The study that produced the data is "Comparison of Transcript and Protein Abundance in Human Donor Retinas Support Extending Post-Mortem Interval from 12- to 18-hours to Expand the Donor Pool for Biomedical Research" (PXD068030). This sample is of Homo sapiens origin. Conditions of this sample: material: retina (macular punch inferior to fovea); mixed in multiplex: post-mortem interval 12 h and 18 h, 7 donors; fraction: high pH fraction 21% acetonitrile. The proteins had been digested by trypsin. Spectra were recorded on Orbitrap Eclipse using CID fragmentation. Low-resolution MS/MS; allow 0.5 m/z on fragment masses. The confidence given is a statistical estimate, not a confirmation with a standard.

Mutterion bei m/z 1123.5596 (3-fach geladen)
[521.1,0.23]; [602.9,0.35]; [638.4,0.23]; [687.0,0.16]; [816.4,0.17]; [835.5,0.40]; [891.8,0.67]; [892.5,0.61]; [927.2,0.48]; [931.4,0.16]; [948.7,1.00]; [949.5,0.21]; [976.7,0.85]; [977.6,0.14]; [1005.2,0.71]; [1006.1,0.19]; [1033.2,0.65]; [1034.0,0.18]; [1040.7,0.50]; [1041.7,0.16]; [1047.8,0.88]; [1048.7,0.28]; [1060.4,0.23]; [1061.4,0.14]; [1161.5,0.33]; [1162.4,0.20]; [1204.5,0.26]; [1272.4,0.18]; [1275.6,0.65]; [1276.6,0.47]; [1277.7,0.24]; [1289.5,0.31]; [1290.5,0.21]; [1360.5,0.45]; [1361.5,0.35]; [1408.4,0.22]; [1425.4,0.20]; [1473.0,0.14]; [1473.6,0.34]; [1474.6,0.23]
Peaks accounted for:
y(6)	816.4
y(7)	931.4
y(8)	1060.4
y(9)	1161.5
y(10)	1289.5
y(11)	1360.5
y(12)	1473.6
y(18)++	1047.8
b(8)	1204.5
b(8)++	602.9
b(9)	1275.6
b(9)++	638.4
b(10)++	687.0
b(13)++	835.5
b(14)++	891.8
b(15)++	948.7
b(16)++	1005.2
b(17)++	1040.7
b(23)++	1408.4
b(24)++	1473.0
y(10)-NH3	1272.4
y(8) 13C	1061.4
y(9) 13C	1162.4
b(9) 13C	1276.6
y(10) 13C	1290.5
y(11) 13C	1361.5
y(12) 13C	1474.6
Proposed peptides:
1. [TMTpro]-YGGQEHLDAPPAELLLAQTEDYVEYSR (confident, 99%)
Theoretical neutral mass: 3367.6533 Da
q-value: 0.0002
Protein's organism: Homo sapiens
Precursor neutral mass: 3367.657 Da
Order taken from the database: Y1-D8, P11-E13, Y22-V23, Y25-R27